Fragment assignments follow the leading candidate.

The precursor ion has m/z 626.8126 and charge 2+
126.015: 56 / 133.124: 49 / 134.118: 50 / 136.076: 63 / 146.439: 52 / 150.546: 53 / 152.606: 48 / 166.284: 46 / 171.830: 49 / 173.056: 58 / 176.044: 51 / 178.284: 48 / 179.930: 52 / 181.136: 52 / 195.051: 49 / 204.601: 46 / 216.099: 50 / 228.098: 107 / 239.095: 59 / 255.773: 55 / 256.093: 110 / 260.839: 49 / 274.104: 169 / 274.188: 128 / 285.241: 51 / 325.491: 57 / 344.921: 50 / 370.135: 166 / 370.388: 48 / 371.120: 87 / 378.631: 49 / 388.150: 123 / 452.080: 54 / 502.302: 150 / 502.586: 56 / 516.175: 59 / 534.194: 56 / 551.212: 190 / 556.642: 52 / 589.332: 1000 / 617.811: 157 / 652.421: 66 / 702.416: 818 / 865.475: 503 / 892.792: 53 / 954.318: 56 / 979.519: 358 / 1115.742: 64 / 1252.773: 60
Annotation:
m/z 274.188: y2
m/z 502.302: y3
m/z 589.332: y4
m/z 702.416: y5
m/z 865.475: y6
m/z 979.519: y7
m/z 173.056: b2
m/z 274.104: b3
m/z 388.150: b4
m/z 551.212: b5
m/z 256.093: b3-H2O
m/z 370.135: b4-H2O
m/z 371.120: b4-NH3
m/z 617.811: precursor-H2O^2+
m/z 216.099: internal TN
m/z 136.076: Imm-Y
Best candidate: DGTNYLSK[Succinyl]VR, probability 99%
Molecular formula: C53H85N15O20
Theoretical neutral mass: 1251.6095 Da
Error: +0.9 ppm
Neutral mass: 1251.611 Da
Order not fixed by the main ion series: D1-G2, V9-R10

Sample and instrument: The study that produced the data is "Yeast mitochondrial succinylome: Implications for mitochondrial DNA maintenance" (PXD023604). The sample under study is from Saccharomyces cerevisiae. Mitoplast proteins acetone-precipitated, reduced, alkylated, trypsin-digested, oxidised with H2O2, C18 SPE; 5% kept for protein background, 95% enriched with anti-succinyllysine antibody resin; LC-MS/MS on LTQ Orbitrap Elite. Recorded for this sample: material: mitochondria (mitoplasts); genotype: wild type; extract: anti-succinyllysine enrichment. Proteins were digested with trypsin. Fragmentation was carried out by HCD, with LTQ Orbitrap Elite as the instrument.